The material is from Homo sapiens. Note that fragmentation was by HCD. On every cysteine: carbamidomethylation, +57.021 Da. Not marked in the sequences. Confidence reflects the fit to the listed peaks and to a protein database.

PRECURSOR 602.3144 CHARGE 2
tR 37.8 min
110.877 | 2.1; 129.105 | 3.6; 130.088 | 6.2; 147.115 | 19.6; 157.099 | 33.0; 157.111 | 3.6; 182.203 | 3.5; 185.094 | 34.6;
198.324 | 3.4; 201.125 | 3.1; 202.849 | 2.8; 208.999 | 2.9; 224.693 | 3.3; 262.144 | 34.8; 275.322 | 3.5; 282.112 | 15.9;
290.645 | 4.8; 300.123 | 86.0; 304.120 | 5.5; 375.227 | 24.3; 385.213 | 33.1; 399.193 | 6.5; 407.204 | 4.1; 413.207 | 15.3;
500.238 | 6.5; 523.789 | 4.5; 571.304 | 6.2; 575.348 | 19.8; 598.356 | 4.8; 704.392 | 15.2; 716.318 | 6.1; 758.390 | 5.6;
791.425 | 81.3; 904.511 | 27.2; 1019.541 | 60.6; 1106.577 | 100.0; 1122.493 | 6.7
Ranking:
1) PSDISESLLDK (99%)
Mods: none
Molecular formula: C51H86N12O21
Calculated mass: 1202.6030 Da
Explained intensity: 90%
Neutral mass: 1202.614 Da
Residues whose order the peaks leave open: none
Annotated peaks: 129.105 (y1-H2O), 130.088 (y1-NH3), 147.115 (y1), 157.099 (a2), 185.094 (b2), 201.125 (internal-IS), 262.144 (y2), 282.112 (b3-H2O), 300.123 (b3), 304.120 (internal-SES), 375.227 (y3), 385.213 (a4), 413.207 (b4), 500.238 (b5), 575.348 (y5), 704.392 (y6), 716.318 (b7), 791.425 (y7), 904.511 (y8), 1019.541 (y9), 1106.577 (y10)